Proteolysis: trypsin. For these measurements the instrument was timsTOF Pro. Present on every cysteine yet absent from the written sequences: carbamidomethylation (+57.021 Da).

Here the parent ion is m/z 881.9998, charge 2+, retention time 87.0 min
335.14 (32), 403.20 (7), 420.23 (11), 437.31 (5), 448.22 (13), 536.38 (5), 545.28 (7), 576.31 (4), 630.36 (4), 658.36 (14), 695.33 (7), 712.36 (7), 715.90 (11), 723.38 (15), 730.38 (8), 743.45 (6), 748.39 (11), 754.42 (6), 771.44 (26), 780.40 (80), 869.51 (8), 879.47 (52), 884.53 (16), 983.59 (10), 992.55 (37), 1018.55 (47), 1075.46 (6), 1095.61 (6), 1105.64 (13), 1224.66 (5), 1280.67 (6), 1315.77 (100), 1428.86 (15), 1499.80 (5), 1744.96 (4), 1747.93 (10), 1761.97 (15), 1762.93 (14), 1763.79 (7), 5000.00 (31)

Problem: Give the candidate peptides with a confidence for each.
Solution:
1. GYNLPLLLVGGGGYTIR (prob. 0.99)

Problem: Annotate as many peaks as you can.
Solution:
723.38 y7
780.40 y8
879.47 y9
992.55 y10
1105.64 y11
1315.77 y13
1428.86 y14
335.14 b3
448.22 b4
545.28 b5
658.36 b6
771.44 b7
884.53 b8
983.59 b9
754.42 b7-17
420.23 a4
630.36 a6
743.45 a7
437.31 int. LPLL
536.38 int. PLLLV

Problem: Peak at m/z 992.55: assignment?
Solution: That's y10 at m/z 992.55, in other words the last 10 residues (LVGGGGYTIR), charge 1+.

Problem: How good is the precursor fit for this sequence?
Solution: Theory gives m/z 881.9962; the error is then +4.1 ppm.

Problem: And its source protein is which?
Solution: Histone deacetylase (EDS130_LOCUS14420, A0A814GAN2, Adineta ricciae), residues 295 to 311; number of other genes with the same peptide: 4.

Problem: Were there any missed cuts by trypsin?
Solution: None present.